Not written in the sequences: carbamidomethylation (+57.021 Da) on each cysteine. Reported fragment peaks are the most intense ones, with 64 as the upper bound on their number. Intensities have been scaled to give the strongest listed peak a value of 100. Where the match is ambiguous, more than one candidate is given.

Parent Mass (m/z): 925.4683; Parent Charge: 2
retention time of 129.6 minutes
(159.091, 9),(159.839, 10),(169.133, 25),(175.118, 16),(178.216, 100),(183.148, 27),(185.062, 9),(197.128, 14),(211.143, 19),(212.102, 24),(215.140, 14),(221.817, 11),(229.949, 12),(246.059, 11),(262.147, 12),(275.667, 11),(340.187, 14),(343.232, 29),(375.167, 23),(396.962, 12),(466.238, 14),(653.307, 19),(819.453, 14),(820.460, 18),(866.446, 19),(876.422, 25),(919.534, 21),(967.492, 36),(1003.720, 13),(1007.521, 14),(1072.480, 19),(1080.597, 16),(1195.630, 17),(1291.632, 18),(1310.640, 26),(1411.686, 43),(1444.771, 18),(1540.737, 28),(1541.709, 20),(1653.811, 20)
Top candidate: VPLETDDLTTWLYQR
Confidence: 99%
Chemical formula: C84H128N20O27 | Theoretical neutral mass: 1848.9258 Da | Mass error: -2.0 ppm | Share of listed intensity explained: 36% | Bond coverage: 10 of 14 | From protein: Acyl-CoA:lysophosphatidylglycerol acyltransferase 1 (LPGAT1, Q92604) | Position in protein: 292-306 | Protein's organism: Homo sapiens | Precursor neutral mass: 1848.922 Da | Peptide ends: one end was not made by the enzyme | Order not shown by the fragments: V1-P2, T10-L12, Y13-Q14
Peak labels: 159.09 is imm W, 169.13 is a(2), 175.12 is y(1), 197.13 is b(2), 340.19 is int(PLE), 466.24 is y(3), 866.45 is y(6), 967.49 is y(7), 1080.60 is y(8), 1195.63 is y(9), 1310.64 is y(10), 1411.69 is y(11), 1540.74 is y(12), 1653.81 is y(13)

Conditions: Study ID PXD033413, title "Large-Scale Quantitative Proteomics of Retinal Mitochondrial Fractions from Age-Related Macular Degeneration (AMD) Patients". Taxon: Homo sapiens. Sample details: material: retinal pigment epithelium, organelle-enriched fraction; clinical group: early AMD (Minnesota Grading System stage 2). Digestion of the proteins employed trypsin. MS/MS acquired on Orbitrap Fusion Lumos.